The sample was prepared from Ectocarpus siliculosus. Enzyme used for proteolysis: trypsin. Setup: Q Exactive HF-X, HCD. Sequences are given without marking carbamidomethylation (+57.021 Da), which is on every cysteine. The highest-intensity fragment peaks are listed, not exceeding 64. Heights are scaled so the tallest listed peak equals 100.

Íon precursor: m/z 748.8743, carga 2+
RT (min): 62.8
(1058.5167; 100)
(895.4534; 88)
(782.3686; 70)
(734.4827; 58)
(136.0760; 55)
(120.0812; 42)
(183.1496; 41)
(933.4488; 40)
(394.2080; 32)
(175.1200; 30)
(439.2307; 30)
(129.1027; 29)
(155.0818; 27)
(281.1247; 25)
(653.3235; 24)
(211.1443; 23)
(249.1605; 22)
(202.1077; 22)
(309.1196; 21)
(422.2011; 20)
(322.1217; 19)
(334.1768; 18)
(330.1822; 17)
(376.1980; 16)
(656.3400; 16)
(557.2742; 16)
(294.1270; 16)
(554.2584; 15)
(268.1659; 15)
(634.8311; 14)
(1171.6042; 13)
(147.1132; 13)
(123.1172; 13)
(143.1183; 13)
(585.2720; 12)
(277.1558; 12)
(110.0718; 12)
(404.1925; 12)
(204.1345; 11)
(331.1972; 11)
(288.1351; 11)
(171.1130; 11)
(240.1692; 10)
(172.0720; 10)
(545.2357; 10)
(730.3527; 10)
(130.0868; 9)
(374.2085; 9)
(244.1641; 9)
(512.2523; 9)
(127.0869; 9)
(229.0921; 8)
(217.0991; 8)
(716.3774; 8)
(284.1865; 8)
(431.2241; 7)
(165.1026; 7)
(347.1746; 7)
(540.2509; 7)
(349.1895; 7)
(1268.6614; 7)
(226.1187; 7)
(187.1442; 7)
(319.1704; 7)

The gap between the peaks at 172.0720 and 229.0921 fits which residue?
The gap is 57.0201, which matches glycine (G), residue mass 57.0215.

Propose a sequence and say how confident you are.
* GNGPIYIEVDTYR 0.99

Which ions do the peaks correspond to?
127.09 is internal GP-28 | 136.08 is imm(Y) | 155.08 is internal GP | 172.07 is b2 | 175.12 is y1 | 183.15 is internal PI-28 | 211.14 is internal PI | 229.09 is b3 | 249.16 is internal IY-28 | 268.17 is internal GPI | 277.16 is internal IY | 309.12 is b4-17 | 374.21 is internal PIY | 422.20 is b5-17 | 439.23 is b5 | 554.26 is y4 | 585.27 is b6-17 | 634.83 is y10^2 | 653.32 is y5 | 782.37 is y6 | 895.45 is y7 | 1058.52 is b10 | 1171.60 is y9 | 1268.66 is y10

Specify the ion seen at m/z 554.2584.
The peak at m/z 554.2584 is assigned to y4, which represents the last 4 residues (DTYR), charge 1+.